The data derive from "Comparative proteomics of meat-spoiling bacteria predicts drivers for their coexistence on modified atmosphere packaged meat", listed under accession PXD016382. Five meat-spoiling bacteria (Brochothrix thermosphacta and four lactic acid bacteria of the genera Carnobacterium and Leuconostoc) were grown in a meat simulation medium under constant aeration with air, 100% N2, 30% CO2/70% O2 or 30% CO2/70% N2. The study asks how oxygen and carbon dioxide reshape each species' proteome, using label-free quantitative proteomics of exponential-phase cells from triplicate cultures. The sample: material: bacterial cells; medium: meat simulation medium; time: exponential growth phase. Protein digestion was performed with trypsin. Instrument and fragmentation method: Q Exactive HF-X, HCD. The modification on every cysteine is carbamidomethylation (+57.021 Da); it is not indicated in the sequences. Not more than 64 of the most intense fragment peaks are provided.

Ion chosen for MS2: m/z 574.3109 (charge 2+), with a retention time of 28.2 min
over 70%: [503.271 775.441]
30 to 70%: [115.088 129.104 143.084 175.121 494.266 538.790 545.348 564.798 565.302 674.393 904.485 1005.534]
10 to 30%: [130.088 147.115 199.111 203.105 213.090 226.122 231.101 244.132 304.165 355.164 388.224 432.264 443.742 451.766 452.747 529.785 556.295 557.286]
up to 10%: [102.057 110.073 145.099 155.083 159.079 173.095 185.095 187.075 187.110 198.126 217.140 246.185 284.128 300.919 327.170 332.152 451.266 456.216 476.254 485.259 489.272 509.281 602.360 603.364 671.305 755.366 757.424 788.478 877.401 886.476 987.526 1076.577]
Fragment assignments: 175.121 -> y1, 304.165 -> y2, 432.264 -> y3, 545.348 -> y4, 674.393 -> y5, 775.441 -> y6, 388.224 -> y6(2+), 904.485 -> y7, 452.747 -> y7(2+), 1005.534 -> y8, 503.271 -> y8(2+), 1076.577 -> y9, 538.790 -> y9(2+), 143.084 -> b2, 244.132 -> b3, 757.424 -> y6-H2O, 886.476 -> y7-H2O, 443.742 -> y7-H2O(2+), 987.526 -> y8-H2O, 494.266 -> y8-H2O(2+), 529.785 -> y9-H2O(2+), 226.122 -> b3-H2O, 355.164 -> b4-H2O, 456.216 -> b5-H2O, 115.088 -> a2, 565.302 -> precursor-H2O(2+), 145.099 -> int. AT-CO, 155.083 -> int. AT-H2O, 173.095 -> int. AT, 203.105 -> int. TE-CO, 213.090 -> int. TE-H2O, 231.101 -> int. TE, 332.152 -> int. TET, 102.057 -> imm(E)
Best hit: AATETELKER - 99%
Modified residues: none
Formula: C47H82N14O19
Calculated mass: 1146.5881 Da
Mass error: +16.7 ppm
Intensity explained: 77%
Termini: one end was not made by the enzyme
Order taken from the database: none